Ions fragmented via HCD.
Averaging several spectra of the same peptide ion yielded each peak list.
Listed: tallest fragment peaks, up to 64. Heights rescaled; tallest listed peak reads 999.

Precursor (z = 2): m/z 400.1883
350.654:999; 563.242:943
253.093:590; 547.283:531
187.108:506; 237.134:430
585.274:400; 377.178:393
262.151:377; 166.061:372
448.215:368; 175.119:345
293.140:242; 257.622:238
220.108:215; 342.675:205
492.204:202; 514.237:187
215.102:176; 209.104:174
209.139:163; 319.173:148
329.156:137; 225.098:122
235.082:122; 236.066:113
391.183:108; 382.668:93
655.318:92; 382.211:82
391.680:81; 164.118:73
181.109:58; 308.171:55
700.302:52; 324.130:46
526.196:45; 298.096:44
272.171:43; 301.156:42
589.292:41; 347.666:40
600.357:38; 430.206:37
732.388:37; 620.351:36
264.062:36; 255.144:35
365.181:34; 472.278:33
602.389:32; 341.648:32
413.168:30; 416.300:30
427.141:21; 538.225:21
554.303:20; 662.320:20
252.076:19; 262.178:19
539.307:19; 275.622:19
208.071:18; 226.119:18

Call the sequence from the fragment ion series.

The precursor is at m/z 400.1883, its charge is 2+, and its neutral mass is 798.362 Da.

y series (read from the C-terminus; start 19.018, water plus a proton):
y1 175.119: +156.101 = R
y2 262.151: +87.032 = S
y3 377.178: +115.027 = D
y4 514.237: +137.059 = H
y5 585.274: +71.037 = A
The whole peptide (MH+) lies 214.10 above the last y ion, matching possibly D + V

Beginning at a proton (1.007), read the b ions from the N-terminus:
b2 215.102: +214.095 = possibly D + V
b ion 538.225: +323.123 = possibly H + W
MH+ - H2O - last b ion: 243.13 = possibly D + K, or R + S

Sequence with mass gaps: {214.095}AHDSR.

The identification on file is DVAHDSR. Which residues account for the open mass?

214.095 Da is DV, whose residues add up to 214.095.
The whole peptide comes to 798.362 Da, against 798.362 measured.

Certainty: very high
Peak assignments:
a2	187.11
y5	585.27
y3	377.18
y2	262.15
y1	175.12
y5²⁺	293.14
y4²⁺	257.62
y6²⁺	342.68
y4	514.24
b2	215.10
precursor-H2O²⁺	391.18
precursor-H2O²⁺+i	391.68
internal VAH	308.17
internal AHD	324.13
b5	538.23